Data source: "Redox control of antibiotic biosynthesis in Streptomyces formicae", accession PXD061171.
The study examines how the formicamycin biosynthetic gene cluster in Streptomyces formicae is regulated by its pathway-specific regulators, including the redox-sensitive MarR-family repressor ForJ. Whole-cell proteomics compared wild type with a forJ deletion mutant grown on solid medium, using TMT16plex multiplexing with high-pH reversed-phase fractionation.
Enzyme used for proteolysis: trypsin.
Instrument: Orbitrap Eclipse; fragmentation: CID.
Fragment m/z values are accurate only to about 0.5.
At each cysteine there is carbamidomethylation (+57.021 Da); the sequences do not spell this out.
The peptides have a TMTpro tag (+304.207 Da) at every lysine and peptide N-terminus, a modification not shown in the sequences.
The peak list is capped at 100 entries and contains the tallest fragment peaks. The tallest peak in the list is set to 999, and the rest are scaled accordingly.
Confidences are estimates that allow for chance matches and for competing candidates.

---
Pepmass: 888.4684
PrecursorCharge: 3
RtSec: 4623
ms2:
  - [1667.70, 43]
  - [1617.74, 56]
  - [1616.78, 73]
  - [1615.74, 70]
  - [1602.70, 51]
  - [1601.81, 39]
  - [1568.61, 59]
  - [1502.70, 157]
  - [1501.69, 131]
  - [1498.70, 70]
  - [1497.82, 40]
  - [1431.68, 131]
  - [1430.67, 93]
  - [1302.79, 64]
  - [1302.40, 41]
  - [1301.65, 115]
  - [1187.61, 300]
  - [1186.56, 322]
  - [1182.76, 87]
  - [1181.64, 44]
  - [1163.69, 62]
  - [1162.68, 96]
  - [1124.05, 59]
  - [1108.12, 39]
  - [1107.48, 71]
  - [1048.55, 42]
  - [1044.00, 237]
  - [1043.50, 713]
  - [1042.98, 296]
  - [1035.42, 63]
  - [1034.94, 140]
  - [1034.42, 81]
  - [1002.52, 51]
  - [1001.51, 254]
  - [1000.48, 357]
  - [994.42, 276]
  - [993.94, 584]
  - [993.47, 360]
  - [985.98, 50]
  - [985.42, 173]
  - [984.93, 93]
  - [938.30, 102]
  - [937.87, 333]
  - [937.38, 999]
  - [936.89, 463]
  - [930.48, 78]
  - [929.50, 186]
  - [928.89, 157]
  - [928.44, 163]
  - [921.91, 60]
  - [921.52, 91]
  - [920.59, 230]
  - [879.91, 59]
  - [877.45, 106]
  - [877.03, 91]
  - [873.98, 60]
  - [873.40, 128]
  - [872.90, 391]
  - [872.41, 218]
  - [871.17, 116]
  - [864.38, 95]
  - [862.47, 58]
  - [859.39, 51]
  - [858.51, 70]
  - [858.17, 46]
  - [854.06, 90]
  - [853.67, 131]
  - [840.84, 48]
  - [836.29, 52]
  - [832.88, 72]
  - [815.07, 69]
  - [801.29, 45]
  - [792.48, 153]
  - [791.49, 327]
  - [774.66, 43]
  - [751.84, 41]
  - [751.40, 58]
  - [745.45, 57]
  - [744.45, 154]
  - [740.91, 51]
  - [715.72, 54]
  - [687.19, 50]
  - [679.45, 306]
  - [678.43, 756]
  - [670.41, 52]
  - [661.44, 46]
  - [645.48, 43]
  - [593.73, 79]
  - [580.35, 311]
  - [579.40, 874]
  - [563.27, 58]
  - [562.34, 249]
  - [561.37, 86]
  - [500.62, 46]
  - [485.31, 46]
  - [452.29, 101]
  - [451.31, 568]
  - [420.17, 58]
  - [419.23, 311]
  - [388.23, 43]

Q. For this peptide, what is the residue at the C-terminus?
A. Residue: lysine (K).

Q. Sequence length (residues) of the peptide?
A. Peptide length = 18 residues.

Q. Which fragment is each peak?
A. 451.31 = y1, 579.40 = y2, 678.43 = y3, 791.49 = y4, 920.59 = y5, 1048.55 = y6, 1162.68 = y7, 419.23 = b1, 645.48 = b3, 744.45 = b4, 858.51 = b5, 929.50 = b6, 1000.48 = b7, 1186.56 = b8, 1301.65 = b9, 1430.67 = b10, 1501.69 = b11, 751.40 = b11++, 1615.74 = b12, 872.90 = b13++, 937.38 = b14++, 993.94 = b15++, 1043.50 = b16++, 561.37 = y2-H2O, 562.34 = y2-NH3, 661.44 = y3-NH3, 984.93 = b15-H2O++ or b15-NH3++, 420.17 = b1 isotope, 452.29 = y1 isotope, 563.27 = y2-NH3 isotope, 580.35 = y2 isotope, 679.45 = y3 isotope, 745.45 = b4 isotope, 792.48 = y4 isotope, 921.52 = y5 isotope, 930.48 = b6 isotope, 1001.51 = b7 isotope, 1163.69 = y7 isotope, 1187.61 = b8 isotope, 1616.78 = b12 isotope

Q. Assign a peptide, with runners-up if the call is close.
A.
* NPEVNAAWDEANQEIVQK	99%

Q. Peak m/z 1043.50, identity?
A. That's b16++ at m/z 1043.50, in other words the first 16 residues (NPEVNAAWDEANQEIV), charge 2+.

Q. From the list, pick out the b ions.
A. b1, b3, b4, b5, b6, b7, b8, b9, b10, b11, b12, b13, b14, b15 and b16.

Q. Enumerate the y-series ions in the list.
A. y1, y2, y3, y4, y5, y6 and y7.

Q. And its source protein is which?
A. Dihydrolipoamide acetyltransferase component of pyruvate dehydrogenase complex (KY5_4135, A0A291QCG1), residues 315 to 332.